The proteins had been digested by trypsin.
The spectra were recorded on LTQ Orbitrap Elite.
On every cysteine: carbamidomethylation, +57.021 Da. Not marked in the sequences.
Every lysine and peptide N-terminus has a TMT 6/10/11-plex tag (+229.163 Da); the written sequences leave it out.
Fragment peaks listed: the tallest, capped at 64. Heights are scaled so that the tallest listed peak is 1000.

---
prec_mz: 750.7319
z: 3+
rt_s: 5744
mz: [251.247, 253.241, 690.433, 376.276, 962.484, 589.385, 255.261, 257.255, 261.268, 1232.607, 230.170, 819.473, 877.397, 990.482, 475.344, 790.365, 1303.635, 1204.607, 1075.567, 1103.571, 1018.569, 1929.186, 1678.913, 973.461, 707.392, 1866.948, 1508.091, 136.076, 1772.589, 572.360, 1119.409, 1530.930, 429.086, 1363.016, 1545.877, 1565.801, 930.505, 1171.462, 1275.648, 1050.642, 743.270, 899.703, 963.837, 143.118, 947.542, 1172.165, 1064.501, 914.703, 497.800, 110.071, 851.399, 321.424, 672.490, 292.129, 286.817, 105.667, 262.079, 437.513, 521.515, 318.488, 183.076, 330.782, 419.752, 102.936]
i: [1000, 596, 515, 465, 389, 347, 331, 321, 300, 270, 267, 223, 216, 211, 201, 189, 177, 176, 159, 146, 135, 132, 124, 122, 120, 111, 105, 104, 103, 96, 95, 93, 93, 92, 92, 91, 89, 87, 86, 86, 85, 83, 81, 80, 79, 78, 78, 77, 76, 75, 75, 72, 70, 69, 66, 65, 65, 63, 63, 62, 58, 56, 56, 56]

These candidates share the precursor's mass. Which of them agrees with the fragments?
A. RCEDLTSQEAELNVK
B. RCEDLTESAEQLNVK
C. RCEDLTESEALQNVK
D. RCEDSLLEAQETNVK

D

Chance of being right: 99%
Marked peaks: 230.170 (intact tag); 376.276 (y1); 475.344 (y2); 572.360 (y3-NH3); 589.385 (y3); 690.433 (y4); 790.365 (b4); 819.473 (y5); 877.397 (b5); 930.505 (y6-NH3); 947.542 (y6); 962.484 (a6); 973.461 (b6-NH3); 990.482 (b6); 1018.569 (y7); 1075.567 (a7); 1103.571 (b7); 1204.607 (a8); 1232.607 (b8); 1275.648 (a9); 1303.635 (b9)